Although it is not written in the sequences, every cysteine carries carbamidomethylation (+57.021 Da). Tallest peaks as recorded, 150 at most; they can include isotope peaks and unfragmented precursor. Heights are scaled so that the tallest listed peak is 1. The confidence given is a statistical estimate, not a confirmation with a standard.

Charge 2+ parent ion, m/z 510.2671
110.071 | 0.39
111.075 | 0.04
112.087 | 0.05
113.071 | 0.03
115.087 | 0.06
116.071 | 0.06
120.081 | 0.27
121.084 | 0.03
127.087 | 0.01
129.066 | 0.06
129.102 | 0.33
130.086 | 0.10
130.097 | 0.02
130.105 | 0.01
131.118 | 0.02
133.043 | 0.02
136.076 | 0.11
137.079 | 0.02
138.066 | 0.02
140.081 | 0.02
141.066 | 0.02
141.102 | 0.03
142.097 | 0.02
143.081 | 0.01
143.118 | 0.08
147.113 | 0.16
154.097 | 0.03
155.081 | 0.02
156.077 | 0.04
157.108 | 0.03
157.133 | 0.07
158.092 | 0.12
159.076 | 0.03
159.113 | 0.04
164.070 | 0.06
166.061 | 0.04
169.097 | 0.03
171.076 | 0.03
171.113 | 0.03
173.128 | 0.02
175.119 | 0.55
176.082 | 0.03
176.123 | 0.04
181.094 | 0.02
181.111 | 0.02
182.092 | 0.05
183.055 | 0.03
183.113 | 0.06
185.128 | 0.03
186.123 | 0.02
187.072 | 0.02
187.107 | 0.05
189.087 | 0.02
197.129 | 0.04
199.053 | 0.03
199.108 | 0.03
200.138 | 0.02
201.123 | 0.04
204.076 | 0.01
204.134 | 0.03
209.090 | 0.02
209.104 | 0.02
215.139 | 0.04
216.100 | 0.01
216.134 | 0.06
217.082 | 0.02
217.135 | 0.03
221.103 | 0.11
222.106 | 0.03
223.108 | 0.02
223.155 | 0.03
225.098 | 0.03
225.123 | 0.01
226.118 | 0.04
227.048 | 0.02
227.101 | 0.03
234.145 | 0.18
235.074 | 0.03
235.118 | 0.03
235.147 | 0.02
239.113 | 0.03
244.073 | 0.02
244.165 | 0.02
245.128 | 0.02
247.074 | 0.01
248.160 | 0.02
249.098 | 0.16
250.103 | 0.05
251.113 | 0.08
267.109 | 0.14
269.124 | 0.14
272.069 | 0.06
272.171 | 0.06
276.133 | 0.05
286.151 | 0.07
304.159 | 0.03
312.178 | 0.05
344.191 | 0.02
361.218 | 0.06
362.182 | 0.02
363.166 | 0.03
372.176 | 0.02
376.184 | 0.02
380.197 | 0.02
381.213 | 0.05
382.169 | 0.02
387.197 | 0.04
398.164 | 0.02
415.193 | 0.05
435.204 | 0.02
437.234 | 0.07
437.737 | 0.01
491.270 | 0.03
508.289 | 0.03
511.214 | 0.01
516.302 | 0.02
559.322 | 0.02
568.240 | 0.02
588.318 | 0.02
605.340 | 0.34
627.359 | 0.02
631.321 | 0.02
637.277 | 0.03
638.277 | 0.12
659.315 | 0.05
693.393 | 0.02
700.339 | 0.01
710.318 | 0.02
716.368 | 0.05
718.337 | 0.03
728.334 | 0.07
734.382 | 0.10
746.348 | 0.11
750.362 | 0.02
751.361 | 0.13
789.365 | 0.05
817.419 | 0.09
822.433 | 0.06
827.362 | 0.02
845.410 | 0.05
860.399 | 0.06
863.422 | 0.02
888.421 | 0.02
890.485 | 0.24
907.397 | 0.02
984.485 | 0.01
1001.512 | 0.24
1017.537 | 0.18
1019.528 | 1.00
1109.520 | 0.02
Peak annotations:
  175.119 y1+ +R
  361.218 y3+ +SV
  508.289 y4+ +F
  605.340 y5+ +P
  734.382 y6+ +E
  890.485 y7+ +R
  286.151 b2+ +ER
  415.193 b3+ +E
  659.315 b5+ +PF
  746.348 b6+ +S
  845.410 b7+ +V
  157.108 y1-H2O+
  158.092 y1-NH3+
  344.191 y3-NH3+
  588.318 y5-NH3+
  716.368 y6-H2O+
  437.234 y7-NH3++
  269.124 b2-NH3+
  398.164 b3-NH3+
  728.334 b6-H2O+
  387.197 a3+
  631.321 a5+
  817.419 a7+
  1019.528 precursor+
  112.087 imm(R-NH3)
  120.081 imm(F)
  121.084 imm(F) M+1
  176.123 y1+ M+1
  437.737 y7-NH3++ M+1
Best match: EREPFSVR, secure, 99%
Molecular formula: C44H70N14O14; Bonds covered: 7 of 7; From protein: mRNA-capping enzyme (LOC118281851, A0A2H1VYM1); Species: Spodoptera frugiperda; Order not shown by the fragments: none

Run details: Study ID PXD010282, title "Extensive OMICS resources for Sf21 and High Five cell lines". Organisms in this study: Spodoptera frugiperda and Trichoplusia ni. Recorded for this sample: strain: Sf21; material: cells; extract: tryptic peptides, high pH reversed-phase prefractionated; method: MaxQuant Andromeda peak list, HCD FTMS. The peptides result from digestion with trypsin. Multiply charged fragments may be listed at their singly charged m/z, since the data were charge-deconvoluted.